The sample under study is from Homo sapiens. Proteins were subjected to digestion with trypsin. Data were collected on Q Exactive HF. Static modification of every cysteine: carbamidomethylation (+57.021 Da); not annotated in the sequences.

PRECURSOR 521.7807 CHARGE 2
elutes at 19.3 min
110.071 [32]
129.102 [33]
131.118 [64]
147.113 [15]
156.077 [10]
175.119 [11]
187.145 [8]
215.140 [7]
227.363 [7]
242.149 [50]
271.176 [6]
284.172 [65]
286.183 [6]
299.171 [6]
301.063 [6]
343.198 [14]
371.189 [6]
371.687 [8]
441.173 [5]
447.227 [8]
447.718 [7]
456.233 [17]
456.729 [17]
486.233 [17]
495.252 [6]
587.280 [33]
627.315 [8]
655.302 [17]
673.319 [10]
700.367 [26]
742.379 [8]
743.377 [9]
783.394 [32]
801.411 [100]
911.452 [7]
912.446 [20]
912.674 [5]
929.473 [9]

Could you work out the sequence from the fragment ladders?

The neutral mass calculated from the precursor m/z 521.7807 and charge 2+ is 1041.547 Da.

y series, C-terminal residue first, counted from water plus a proton (19.018):
y1 147.113: +128.095 = K
y2 284.172: +137.059 = H
y4 486.233: +202.061 = a gap that could be A + M, or D + S
y5 587.280: +101.047 = T
y6 700.367: +113.087 = L/I
y7 801.411: +101.044 = T
y8 929.473: +128.062 = Q
Intact peptide (MH+) less the final y ion: 113.08 = L/I

b-ion ladder, read starting at the N-terminus, from a single proton (1.007):
b2 242.149: +241.142 = a gap that could be L/I + Q
b3 343.198: +101.049 = T

The steps fix LQTLT<202.061>HK, where a mass stands for residues that they leave open. Leu and Ile weigh the same, so both are written L.

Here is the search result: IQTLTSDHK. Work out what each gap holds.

202.061: SD, 202.059 by calculation
Whole peptide: calculated 1041.545 Da, measured 1041.547.

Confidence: very strong
What each peak is: 147.113 (y1), 284.172 (y2), 486.233 (y4), 587.280 (y5), 700.367 (y6), 801.411 (y7), 929.473 (y8), 242.149 (b2), 343.198 (b3), 129.102 (y1-H2O), 783.394 (y7-H2O), 911.452 (y8-H2O), 912.446 (y8-NH3), 456.233 (y8-H2O^2), 456.729 (y8-NH3^2), 187.145 (int(TL-CO)), 215.140 (int(TL)), 441.173 (int(TSDH)), 110.071 (immonium H)